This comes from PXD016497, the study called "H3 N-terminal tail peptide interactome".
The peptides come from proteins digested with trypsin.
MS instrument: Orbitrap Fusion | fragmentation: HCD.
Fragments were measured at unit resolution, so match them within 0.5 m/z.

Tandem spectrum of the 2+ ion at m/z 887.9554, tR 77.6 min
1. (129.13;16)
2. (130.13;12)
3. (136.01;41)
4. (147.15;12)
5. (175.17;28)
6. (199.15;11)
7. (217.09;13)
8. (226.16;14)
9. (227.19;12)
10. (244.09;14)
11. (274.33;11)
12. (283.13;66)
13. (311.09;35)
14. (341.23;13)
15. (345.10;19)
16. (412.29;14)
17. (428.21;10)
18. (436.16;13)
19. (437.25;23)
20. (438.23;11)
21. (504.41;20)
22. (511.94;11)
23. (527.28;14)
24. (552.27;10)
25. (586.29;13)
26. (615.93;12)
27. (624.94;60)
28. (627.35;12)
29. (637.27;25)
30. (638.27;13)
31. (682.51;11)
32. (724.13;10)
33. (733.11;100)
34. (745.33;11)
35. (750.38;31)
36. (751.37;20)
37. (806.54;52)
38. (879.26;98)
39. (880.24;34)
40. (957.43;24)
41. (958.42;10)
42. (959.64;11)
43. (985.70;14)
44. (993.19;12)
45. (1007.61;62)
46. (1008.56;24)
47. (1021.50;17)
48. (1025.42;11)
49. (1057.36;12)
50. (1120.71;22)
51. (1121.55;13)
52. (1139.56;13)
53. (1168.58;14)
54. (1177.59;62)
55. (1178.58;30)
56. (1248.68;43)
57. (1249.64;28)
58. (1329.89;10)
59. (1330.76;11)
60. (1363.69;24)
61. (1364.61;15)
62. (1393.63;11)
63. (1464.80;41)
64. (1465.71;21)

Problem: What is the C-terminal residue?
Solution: Arginine, written R.

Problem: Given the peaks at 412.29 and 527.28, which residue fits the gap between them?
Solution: The two peaks differ by 114.99; this matches aspartate (D), residue mass 115.03.

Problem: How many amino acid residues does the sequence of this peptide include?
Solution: Peptide length = 15 residues.

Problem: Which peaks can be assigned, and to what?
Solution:
175.17	y1
283.13	a2
311.09	b2
412.29	b3
437.25	y3
504.41	y8^2 or b9-H2O^2
527.28	b4
615.93	y11-H2O^2
624.94	y11^2
627.35	a6
637.27	y5 or b6-H2O
682.51	y12^2
733.11	y13^2
750.38	y6
751.37	y6+i
806.54	y14^2
879.26	parent-H2O^2
1007.61	y8
1008.56	y8+i
1025.42	b9
1120.71	y9
1177.59	y10
1178.58	y10+i
1248.68	y11
1249.64	y11+i
1363.69	y12
1364.61	y12+i
1464.80	y13
1465.71	y13+i

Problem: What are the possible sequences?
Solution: YFTDAGLKELAEYVR
Confidence: 0.99
Alternative assignments: none in contention

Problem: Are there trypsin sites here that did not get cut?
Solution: No cut occurred after K8, so the count is 1.

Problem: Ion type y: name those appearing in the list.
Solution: y1, y3, y6, y8, y9, y10, y11, y12, y13 and y14.

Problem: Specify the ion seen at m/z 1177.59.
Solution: Identity of m/z 1177.59: y10 - the last 10 residues (GLKELAEYVR), charge 1+.

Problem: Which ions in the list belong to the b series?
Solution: b2, b3, b4 and b9.